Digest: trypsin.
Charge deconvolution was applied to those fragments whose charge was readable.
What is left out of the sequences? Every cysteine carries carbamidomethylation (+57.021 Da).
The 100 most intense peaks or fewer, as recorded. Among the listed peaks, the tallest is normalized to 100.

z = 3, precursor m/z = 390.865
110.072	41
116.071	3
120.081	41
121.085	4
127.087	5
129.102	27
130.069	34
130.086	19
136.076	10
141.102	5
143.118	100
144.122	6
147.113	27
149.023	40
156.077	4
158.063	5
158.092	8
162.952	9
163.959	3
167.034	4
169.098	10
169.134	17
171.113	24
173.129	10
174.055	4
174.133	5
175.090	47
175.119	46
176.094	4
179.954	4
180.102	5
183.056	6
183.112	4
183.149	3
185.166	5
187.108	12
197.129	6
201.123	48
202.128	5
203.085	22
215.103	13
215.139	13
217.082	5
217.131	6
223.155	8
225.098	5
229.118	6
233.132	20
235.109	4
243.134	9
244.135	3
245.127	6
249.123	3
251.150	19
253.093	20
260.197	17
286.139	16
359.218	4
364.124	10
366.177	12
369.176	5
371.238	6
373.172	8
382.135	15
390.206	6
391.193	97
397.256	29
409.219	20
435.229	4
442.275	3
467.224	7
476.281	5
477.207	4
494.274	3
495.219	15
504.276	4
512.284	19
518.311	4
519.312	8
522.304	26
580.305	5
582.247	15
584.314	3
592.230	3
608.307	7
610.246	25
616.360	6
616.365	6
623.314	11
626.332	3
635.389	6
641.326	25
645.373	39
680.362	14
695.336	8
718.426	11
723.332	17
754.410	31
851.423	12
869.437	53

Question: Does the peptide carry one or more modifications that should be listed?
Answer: No modifications to list.

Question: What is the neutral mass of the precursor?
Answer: 1169.573 Da, where the mass equals 3 times (m/z − 1.00728).

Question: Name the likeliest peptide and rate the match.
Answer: MAVDLEDHLK
Reliability: very strong, 99%
Not ruled out: nothing close

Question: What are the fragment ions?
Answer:
- 869.44: y7
- 175.09: a2
- 110.07: imm H
- 754.41: y6
- 397.26: y3
- 129.10: y1-H2O
- 147.11: y1
- 641.33: y5
- 203.09: b2
- 512.28: y4
- 130.09: y1-NH3
- 260.20: y2
- 286.14: internal AVD
- 382.14: internal EDH
- 495.22: internal LEDH
- 851.42: y7-H2O
- 366.18: internal DHL
- 623.31: y5-H2O
- 364.12: internal EDH-H2O
- 176.09: a2 M+1
- 494.27: y4-H2O

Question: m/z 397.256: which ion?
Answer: At m/z 397.256 the ion is y3, which denotes the last 3 residues (HLK), charge 1+.

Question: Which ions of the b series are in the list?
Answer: b2.

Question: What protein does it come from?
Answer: E3 ubiquitin-protein ligase (LOC118264759, A0A2H1VK71, Spodoptera frugiperda), residues 91 to 100.

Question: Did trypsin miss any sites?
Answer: No missed sites.